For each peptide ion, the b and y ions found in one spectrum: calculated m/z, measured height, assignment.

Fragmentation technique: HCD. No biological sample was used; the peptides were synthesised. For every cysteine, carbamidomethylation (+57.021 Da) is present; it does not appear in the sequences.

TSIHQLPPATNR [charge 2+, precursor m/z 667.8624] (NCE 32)
175.119 -- 7 y1
439.230 -- 10 b4
517.281 -- 27 y9++
567.289 -- 27 b5
655.352 -- 100 y6
680.373 -- 18 b6
768.436 -- 39 y7
896.495 -- 32 y8
1033.554 -- 7 y9

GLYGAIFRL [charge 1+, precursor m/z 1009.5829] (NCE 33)
288.203 -- 9 y2
334.176 -- 11 b3
391.198 -- 27 b4
435.271 -- 16 y3
462.235 -- 100 b5
548.355 -- 6 y4
575.319 -- 30 b6
619.393 -- 4 y5
676.414 -- 11 y6
722.387 -- 8 b7
839.477 -- 6 y7
878.488 -- 43 b8

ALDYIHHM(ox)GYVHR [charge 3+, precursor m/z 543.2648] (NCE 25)
175.119 -- 2 y1
185.128 -- 13 b2
300.155 -- 11 b3
458.216 -- 5 y7++
526.746 -- 9 y8++
583.288 -- 11 y9++
631.331 -- 2 y5
664.819 -- 13 y10++
722.333 -- 100 y11++
778.875 -- 7 y12++
915.425 -- 2 y7

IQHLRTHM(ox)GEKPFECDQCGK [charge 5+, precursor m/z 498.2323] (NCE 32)
147.113 -- 29 y1
182.586 -- 4 y3++
204.134 -- 59 y2
242.150 -- 30 b2
246.615 -- 2 y4++
296.172 -- 4 b7+++
304.129 -- 3 y5++
345.184 -- 5 b8+++
364.165 -- 100 y3
379.209 -- 20 b3
384.144 -- 8 y6++
407.205 -- 6 b10+++
443.754 -- 22 b7++
449.903 -- 4 b11+++
492.223 -- 31 y4
492.293 -- 2 b4
517.272 -- 5 b8++
531.277 -- 17 b13+++
570.726 -- 9 y9++
607.250 -- 45 y5
610.304 -- 25 b10++
627.635 -- 10 b15+++
665.977 -- 22 b16+++
674.351 -- 8 b11++
703.649 -- 9 y17+++
727.806 -- 4 y12++
767.281 -- 28 y6
796.412 -- 4 b13++
896.324 -- 10 y7
1043.392 -- 2 y8
1140.445 -- 5 y9

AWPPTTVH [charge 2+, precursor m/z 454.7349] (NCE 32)
156.077 -- 100 y1
258.124 -- 17 b2
277.650 -- 12 y5++
326.177 -- 34 y6++
554.293 -- 13 y5
651.346 -- 27 y6

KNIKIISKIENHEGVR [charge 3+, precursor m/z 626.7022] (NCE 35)
175.119 -- 39 y1
243.145 -- 22 b2
274.187 -- 3 y2
299.159 -- 17 y5++
331.209 -- 49 y3
356.180 -- 10 y6++
356.229 -- 40 b3
420.702 -- 8 y7++
460.251 -- 37 y4
463.313 -- 10 b8++
477.244 -- 18 y8++
484.324 -- 14 b4
519.855 -- 5 b9++
541.291 -- 17 y9++
584.807 -- 39 y10++
597.310 -- 45 y5
597.408 -- 13 b5
641.349 -- 45 y11++
697.891 -- 39 y12++
710.492 -- 10 b6
711.353 -- 58 y6
761.939 -- 45 y13++
774.449 -- 3 b13++
797.524 -- 10 b7
818.481 -- 20 y14++
840.396 -- 100 y7
875.502 -- 13 y15++
925.619 -- 5 b8
953.480 -- 67 y8
1081.575 -- 21 y9
1168.607 -- 53 y10
1281.691 -- 28 y11
1394.775 -- 11 y12

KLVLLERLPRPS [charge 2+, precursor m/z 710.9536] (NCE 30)
106.050 -- 2 y1
203.103 -- 16 y2
242.186 -- 10 b2
341.255 -- 16 b3
363.224 -- 12 y6++
454.339 -- 9 b4
456.257 -- 16 y4
531.855 -- 3 b9++
540.830 -- 4 y9++
567.423 -- 10 b5
569.341 -- 14 y5
590.364 -- 10 y10++
609.906 -- 100 b10++
646.906 -- 7 y11++
658.432 -- 11 b11++
696.465 -- 14 b6
725.442 -- 22 y6
852.567 -- 11 b7
854.484 -- 5 y7
965.651 -- 9 b8
1080.652 -- 5 y9

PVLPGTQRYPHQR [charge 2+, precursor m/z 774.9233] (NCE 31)
175.119 -- 73 y1
197.128 -- 100 b2
303.178 -- 11 y2
310.213 -- 37 b3
537.289 -- 18 y4
620.321 -- 68 y10++
676.863 -- 14 y11++
700.353 -- 30 y5
726.397 -- 10 y12++
849.494 -- 10 b8
1012.557 -- 12 b9
1239.634 -- 25 y10
1246.669 -- 10 b11
1374.728 -- 30 b12

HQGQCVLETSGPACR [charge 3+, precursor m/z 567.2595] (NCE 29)
175.119 -- 23 y1
252.123 -- 13 y4++
306.121 -- 23 b5++
355.656 -- 25 b6++
412.198 -- 15 b7++
451.205 -- 18 b4
503.239 -- 60 y4
545.271 -- 17 y10++
560.261 -- 88 y5
611.235 -- 47 b5
647.293 -- 73 y6
710.304 -- 100 b6
748.341 -- 59 y7
823.388 -- 42 b7
877.383 -- 52 y8
952.431 -- 24 b8
990.467 -- 25 y9

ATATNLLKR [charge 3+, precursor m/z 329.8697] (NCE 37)
173.092 -- 32 b2
175.119 -- 100 y1
265.195 -- 3 y4++
303.214 -- 34 y2
322.216 -- 5 y5++
372.740 -- 5 y6++
416.298 -- 60 y3
529.382 -- 55 y4
643.425 -- 56 y5
744.473 -- 32 y6
815.510 -- 4 y7

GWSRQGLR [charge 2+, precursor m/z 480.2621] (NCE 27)
175.119 -- 100 y1
345.224 -- 10 y3
358.712 -- 15 y6++
393.206 -- 10 b7++
473.283 -- 48 y4
487.241 -- 10 b4
672.321 -- 8 b6
716.416 -- 53 y6
785.405 -- 54 b7

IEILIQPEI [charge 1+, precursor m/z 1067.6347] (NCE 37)
243.134 -- 100 b2
356.218 -- 57 b3
358.197 -- 10 y3
469.302 -- 10 b4

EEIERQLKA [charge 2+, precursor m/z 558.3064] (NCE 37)
218.150 -- 77 y2
259.092 -- 73 b2
331.234 -- 6 y3
372.177 -- 4 b3
429.264 -- 16 y7++
493.785 -- 9 y8++
513.783 -- 20 b8++
615.394 -- 31 y5
657.320 -- 42 b5
744.436 -- 65 y6
785.379 -- 77 b6
857.520 -- 100 y7
898.463 -- 82 b7
986.563 -- 16 y8

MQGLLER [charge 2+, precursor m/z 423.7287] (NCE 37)
175.119 -- 54 y1
260.106 -- 7 b2
304.162 -- 17 y2
317.128 -- 6 b3
417.246 -- 23 y3
530.330 -- 10 y4
587.351 -- 100 y5
715.410 -- 24 y6